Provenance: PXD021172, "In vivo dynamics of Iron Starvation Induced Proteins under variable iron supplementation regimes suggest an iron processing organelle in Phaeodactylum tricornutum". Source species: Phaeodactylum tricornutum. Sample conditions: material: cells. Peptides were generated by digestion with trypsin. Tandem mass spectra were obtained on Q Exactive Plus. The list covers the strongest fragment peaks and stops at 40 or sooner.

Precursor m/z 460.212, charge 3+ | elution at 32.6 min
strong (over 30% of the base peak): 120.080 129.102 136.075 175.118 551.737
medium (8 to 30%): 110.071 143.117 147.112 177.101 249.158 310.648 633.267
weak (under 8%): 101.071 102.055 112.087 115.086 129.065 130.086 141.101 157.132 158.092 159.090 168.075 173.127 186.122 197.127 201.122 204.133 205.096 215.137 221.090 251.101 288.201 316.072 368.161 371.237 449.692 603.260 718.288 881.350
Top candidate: IYGFYDEC[Carbamidomethyl]RR 0.99
Molecular formula: C61H87N17O18S | Backbone bonds with an ion: 6 of 9 | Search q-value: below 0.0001 | Organism: Phaeodactylum tricornutum | Order not shown by the fragments: G3-F4, E7-R9
Marked peaks: y1 +R 175.118, y4^2+ +EC[Carbamidomethyl]R 310.648, y5^2+ +D 368.161, y6^2+ +Y 449.692, y8^2+ +GF 551.737, y9^2+ +Y 633.267, y1-NH3 158.092, y4-NH3 603.260, y5-NH3 718.288, y6-NH3 881.350, a2 249.158, int GF-CO 177.101, int GF 205.096, int YG 221.090, Imm-E 102.055, Imm-R-NH3 112.087, Imm-F 120.080, Imm-Y 136.075